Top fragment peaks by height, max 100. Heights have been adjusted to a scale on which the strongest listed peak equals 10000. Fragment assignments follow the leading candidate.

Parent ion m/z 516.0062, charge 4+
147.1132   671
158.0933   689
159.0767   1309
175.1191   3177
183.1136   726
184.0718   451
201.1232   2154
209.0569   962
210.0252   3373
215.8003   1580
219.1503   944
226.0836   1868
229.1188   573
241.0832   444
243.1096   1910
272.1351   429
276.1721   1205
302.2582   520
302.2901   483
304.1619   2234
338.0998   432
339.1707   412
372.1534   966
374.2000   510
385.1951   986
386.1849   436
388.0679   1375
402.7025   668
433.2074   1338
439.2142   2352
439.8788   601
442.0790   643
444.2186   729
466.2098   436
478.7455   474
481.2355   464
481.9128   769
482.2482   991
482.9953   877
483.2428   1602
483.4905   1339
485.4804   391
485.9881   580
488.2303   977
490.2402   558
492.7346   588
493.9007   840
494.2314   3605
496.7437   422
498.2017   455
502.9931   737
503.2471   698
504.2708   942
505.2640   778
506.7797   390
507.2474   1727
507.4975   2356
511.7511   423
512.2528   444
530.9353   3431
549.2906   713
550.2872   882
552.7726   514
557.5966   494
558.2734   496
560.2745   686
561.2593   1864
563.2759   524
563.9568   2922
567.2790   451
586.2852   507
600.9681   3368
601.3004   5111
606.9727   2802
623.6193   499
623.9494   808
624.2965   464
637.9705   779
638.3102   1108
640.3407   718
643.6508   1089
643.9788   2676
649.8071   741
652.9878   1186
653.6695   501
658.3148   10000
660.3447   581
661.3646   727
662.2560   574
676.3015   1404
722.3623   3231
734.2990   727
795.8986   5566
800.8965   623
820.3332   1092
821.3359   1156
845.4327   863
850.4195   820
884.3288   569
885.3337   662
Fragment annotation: y1-NH3 at 158.0933, y1 at 175.1191, b2-NH3 at 226.0836, b2 at 243.1096, y2 at 304.1619, b3 at 372.1534, y6^2 at 402.7025, y3 at 433.2074, y10^3 at 439.2142, y11^3 at 481.9128, y11^3 13C at 482.2482, precursor-NH3^4 at 511.7511, y12^3 at 530.9353, y4 at 561.2593, y13^3 at 563.9568, y14^3 at 606.9727, int PREEK at 640.3407, y10-NH3^2 at 649.8071, y10^2 at 658.3148, y11^2 at 722.3623, y12^2 at 795.8986, y13^2 at 845.4327
Possible sequences:
1. NQEVFKPREEKDQEER - firm, 99%
Mods: none | Chemical formula: C86H137N27O32 | Theoretical neutral mass: 2059.9923 Da | Precursor mass error: +1.6 ppm | Intensity explained: 40% | Cleavages seen: 10 of 15 | Neutral mass: 2059.996 Da

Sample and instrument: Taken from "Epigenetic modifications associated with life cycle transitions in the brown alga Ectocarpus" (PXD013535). The sample comes from Ectocarpus siliculosus. Conditions of this sample: strain: Ec32; material: histones from isolated nuclei; extract: acid-extracted histones, SDS-PAGE gel band, protease digest. Digestion of the proteins employed trypsin. Spectra were recorded on Q Exactive HF-X using HCD fragmentation.